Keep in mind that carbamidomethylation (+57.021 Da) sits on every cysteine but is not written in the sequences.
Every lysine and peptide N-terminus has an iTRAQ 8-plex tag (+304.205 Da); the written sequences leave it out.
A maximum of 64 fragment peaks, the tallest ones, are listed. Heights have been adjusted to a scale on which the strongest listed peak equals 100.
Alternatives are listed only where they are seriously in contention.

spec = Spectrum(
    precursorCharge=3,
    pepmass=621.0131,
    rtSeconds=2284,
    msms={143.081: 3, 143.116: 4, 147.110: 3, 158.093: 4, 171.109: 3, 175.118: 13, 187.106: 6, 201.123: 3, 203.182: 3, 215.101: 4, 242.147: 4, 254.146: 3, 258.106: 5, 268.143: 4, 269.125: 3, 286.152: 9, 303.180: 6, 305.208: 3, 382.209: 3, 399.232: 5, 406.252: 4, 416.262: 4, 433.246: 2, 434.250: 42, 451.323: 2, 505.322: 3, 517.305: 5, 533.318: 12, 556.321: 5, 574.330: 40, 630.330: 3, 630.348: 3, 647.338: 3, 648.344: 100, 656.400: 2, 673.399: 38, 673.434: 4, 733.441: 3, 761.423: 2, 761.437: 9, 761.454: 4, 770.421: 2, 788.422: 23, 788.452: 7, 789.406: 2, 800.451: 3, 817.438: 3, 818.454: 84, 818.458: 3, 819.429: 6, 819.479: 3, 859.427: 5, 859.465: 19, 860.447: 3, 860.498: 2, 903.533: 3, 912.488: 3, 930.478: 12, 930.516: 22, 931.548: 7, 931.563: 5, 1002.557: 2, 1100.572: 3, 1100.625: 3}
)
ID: EVDIGLAADVGTLQR - very strong, 99%
Modified residues: only the fixed ones; Formula: C73[13C]7H137N22[15N]O27; Calculated mass: 1860.0259 Da; Matched intensity: 66%; Cleavages seen: 14 of 14; Protein match: Enoyl-CoA hydratase 1 (ECH1, A0ABI8AAK7); Species: Felis catus; Neutral mass: 1860.017 Da
Interpreted peaks: 143.08 [internal AA], 158.09 [y1-NH3], 175.12 [y1], 187.11 [internal VD-CO], 215.10 [internal VD], 286.15 [y2-NH3], 303.18 [y2], 399.23 [y3-NH3], 406.25 [a1], 416.26 [y3], 434.25 [b1], 505.32 [a2], 517.31 [y4], 533.32 [b2], 556.32 [y5-H2O], 574.33 [y5], 630.35 [b3-H2O], 648.34 [b3], 673.40 [y6], 733.44 [a4], 761.44 [b4], 770.42 [y7-H2O], 788.42 [y7], 800.45 [b5-H2O], 818.46 [b5], 859.47 [y8], 912.49 [y9-H2O], 930.52 [y9], 931.55 [b6], 1100.63 [y11]

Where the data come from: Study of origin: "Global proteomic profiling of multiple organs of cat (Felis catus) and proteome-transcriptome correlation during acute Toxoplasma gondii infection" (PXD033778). The biological source of the sample is Felis catus. Recorded for this sample: time: 7 days post-infection. The digesting enzyme was trypsin. These spectra were measured on TripleTOF 5600.